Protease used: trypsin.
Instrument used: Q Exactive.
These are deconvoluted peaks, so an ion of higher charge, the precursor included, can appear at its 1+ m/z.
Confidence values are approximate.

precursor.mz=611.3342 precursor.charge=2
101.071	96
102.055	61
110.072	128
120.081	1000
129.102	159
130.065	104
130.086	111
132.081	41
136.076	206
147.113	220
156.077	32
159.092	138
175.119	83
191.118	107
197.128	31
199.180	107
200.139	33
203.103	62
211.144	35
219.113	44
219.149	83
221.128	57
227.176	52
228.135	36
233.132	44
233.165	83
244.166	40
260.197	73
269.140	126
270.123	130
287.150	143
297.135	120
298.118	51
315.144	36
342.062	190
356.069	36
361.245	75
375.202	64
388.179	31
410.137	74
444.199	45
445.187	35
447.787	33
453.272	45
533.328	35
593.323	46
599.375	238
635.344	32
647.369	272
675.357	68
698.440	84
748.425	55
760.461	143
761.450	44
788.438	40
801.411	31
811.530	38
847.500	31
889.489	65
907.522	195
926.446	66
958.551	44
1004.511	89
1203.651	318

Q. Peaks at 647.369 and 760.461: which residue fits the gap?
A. The observed gap, 113.092, agrees with the residue mass of leucine or isoleucine (L/I), 113.084.

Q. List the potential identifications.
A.
* QWFINTATLK | 0.99

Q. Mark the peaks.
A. {"120.08": "imm F", "647.37": "y6", "147.11": "y1", "907.52": "y8", "129.10": "y1-H2O", "287.15": "a2", "760.46": "y7", "159.09": "imm W", "297.14": "b2-H2O", "130.09": "y1-NH3", "101.07": "a1", "361.25": "y3", "260.20": "y2", "375.20": "int FIN", "298.12": "b2-NH3", "444.20": "b3-H2O", "228.14": "int IN", "315.14": "b2", "533.33": "y5", "445.19": "b3-NH3", "200.14": "int IN-CO", "388.18": "int NTAT"}

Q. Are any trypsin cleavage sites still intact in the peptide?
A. No missed sites.

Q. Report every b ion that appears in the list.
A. b2.